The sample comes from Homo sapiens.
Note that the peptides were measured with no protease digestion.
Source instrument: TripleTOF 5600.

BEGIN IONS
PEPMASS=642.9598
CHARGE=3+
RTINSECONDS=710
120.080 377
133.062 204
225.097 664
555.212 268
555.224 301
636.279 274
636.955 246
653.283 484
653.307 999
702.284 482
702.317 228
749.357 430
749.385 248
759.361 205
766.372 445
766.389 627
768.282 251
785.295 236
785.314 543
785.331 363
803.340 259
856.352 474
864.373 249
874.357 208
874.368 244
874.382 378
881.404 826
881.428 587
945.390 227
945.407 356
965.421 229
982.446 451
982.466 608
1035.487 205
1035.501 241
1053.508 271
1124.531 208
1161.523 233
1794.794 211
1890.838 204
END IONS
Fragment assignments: y1+ 133.062, y5+ 653.307, y6+ 766.389, y7+ 881.404, y8+ 982.466, y9+ 1053.508, y10+ 1124.531, b2+ 225.097, b5+ 555.212, b6+ 702.284, b7+ 803.340, b8+ 874.368, b9+ 945.407, b11+ 1161.523, b14++ 759.361, b16+ 1794.794, y5-NH3+ 636.279, y6-NH3+ 749.357, y7-NH3+ 864.373, y8-NH3+ 965.421, y9-H2O+ 1035.487, b7-H2O+ 785.314, b8-H2O+ 856.352, precursor-H2O+++ 636.955, immonium F 120.080
Best candidate: SHSENFTAATDLSRYNN
Match probability: 99%
PTMs: none
Theoretical neutral mass: 1925.8504 Da
Precursor mass error: +3.7 ppm
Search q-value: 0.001
From protein: Tumor necrosis factor receptor superfamily member 19 (TNFRSF19, Q9NS68)
Taxon: Homo sapiens
Order not shown by the fragments: S1-H2, S3-N5, S13-R14, Y15-N16